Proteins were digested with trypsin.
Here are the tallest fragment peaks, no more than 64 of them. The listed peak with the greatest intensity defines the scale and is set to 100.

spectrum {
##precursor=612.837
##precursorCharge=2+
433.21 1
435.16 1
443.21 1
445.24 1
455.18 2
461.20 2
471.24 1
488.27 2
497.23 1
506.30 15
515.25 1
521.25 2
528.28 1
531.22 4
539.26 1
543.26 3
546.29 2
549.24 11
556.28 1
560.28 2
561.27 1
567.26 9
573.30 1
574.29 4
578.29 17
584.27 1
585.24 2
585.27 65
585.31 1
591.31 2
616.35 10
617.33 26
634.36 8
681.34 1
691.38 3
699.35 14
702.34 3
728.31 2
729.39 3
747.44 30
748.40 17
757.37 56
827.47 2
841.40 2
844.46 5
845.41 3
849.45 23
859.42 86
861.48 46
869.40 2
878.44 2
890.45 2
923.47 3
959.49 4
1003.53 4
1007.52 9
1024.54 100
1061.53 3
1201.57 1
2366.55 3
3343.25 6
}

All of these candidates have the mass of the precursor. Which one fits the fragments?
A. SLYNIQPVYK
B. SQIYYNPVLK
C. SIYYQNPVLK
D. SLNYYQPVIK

A (SLYNIQPVYK). Looking at matched b and y ions, we get 6 for A, 0 for B, 2 for C and 2 for D.

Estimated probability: 99%
Matched peaks:
| m/z | ion |
|---|---|
| 1024.54 | y8 |
| 861.48 | y7 |
| 747.44 | y6 |
| 617.33 | y5-NH3 |
| 506.30 | y4 |
| 1007.52 | y8-NH3 |
| 634.36 | y5 |
| 844.46 | y7-NH3 |
| 574.29 | b5-NH3 |
| 702.34 | b6-NH3 |
| 1061.53 | b9-NH3 |
| 591.31 | b5 |
| 461.20 | b4-NH3 |
| 573.30 | b5-H2O |